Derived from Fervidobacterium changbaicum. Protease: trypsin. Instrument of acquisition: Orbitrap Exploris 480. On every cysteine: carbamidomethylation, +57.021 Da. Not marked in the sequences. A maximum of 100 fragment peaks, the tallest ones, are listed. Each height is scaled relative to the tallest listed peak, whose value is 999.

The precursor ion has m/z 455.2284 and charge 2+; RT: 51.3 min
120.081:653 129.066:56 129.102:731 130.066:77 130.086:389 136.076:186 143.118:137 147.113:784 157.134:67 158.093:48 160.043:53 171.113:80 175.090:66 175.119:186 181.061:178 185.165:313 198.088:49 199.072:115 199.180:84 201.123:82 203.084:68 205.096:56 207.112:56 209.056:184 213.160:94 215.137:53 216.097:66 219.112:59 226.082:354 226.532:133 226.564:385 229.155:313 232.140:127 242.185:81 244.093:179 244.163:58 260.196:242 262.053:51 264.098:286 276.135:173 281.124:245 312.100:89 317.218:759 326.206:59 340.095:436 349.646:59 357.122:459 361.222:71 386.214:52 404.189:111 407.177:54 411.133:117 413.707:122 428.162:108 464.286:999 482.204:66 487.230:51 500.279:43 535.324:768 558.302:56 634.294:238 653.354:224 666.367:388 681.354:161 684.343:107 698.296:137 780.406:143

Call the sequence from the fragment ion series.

A neutral mass of 908.442 Da follows from the precursor at m/z 455.2284 with charge 2+.

Stepping through the y ions from the C-terminus, beginning from water plus a proton (19.018):
y1 147.113: +128.095 = K
y2 260.196: +113.083 = L/I
y3 317.218: +57.022 = G
y4 464.286: +147.068 = F
y5 535.324: +71.038 = A
y6 666.367: +131.043 = M
y7 780.406: +114.039 = N
Last y ion to MH+: 129.04 = E

It matches ENMAFGLK, which is 908.443 Da by calculation. The masses do not tell L from I, so that choice is not read from the ladders.

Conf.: 99%
Peak assignments:
147.113	y1
260.196	y2
317.218	y3
464.286	y4
535.324	y5
666.367	y6
780.406	y7
244.093	b2
129.102	y1-H2O
130.086	y1-NH3
242.185	y2-H2O
226.082	b2-H2O
357.122	b3-H2O
428.162	b4-H2O
216.097	a2
143.118	GL-CO internal
171.113	GL internal
175.090	MA-CO internal
203.084	MA internal
205.096	FG internal
219.112	AF internal
276.135	AFG internal
407.177	MAFG internal
120.081	F immonium